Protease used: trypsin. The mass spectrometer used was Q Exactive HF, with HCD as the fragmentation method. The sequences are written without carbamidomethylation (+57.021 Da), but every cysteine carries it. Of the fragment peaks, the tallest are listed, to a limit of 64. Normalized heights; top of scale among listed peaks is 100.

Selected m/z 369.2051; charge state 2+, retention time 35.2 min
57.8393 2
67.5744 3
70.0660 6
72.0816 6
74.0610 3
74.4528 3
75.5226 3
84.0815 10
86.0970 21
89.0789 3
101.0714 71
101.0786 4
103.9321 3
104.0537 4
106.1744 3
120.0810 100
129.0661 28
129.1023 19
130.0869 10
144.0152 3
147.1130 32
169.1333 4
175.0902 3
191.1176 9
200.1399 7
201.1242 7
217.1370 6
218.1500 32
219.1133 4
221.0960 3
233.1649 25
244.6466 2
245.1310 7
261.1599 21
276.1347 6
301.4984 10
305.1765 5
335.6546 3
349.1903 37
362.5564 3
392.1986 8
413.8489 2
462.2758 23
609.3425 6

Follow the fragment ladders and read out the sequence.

The neutral mass of the precursor (m/z 369.2051, 2+) is 736.396 Da.

Reading from the C-terminal end, the y series starts at water plus a proton (19.018):
y1 147.1130: +128.0952 = K
y2 218.1500: +71.0370 = A
y3 349.1903: +131.0403 = M
y4 462.2758: +113.0855 = L/I
y5 609.3425: +147.0667 = F
Delta (MH+ - last y): 128.06 = perhaps Q, or A + G (order unknown)

From a start of one proton (1.007), the b ions read from the N-terminal end:
b ion 129.0661: +128.0588 = perhaps Q, or A + G (order unknown)
b ion 276.1347: +147.0686 = F

Reading, N- to C-terminus: {128.0588}FLMAK (unresolved stretches are given as masses). L = Leu or Ile.

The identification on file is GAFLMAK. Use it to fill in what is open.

Gap 128.0588 -> GA (128.059)
Its calculated mass is 736.394 Da, and the precursor gives 736.396.

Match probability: 99%
Assigned peaks: 120.0810 -> immonium F; 101.0714 -> a2; 349.1903 -> y3; 147.1130 -> y1; 218.1500 -> y2; 129.0661 -> b2; 233.1649 -> internal FL-CO; 462.2758 -> y4; 261.1599 -> internal FL; 86.0970 -> immonium L/I; 129.1023 -> y1-H2O; 130.0869 -> y1-NH3; 84.0815 -> immonium K-NH3; 191.1176 -> internal AF-CO; 392.1986 -> internal FLM; 200.1399 -> y2-H2O; 245.1310 -> internal LM; 201.1242 -> y2-NH3; 276.1347 -> b3; 609.3425 -> y5; 217.1370 -> internal LM-CO; 305.1765 -> y5++; 104.0537 -> immonium M; 219.1133 -> internal AF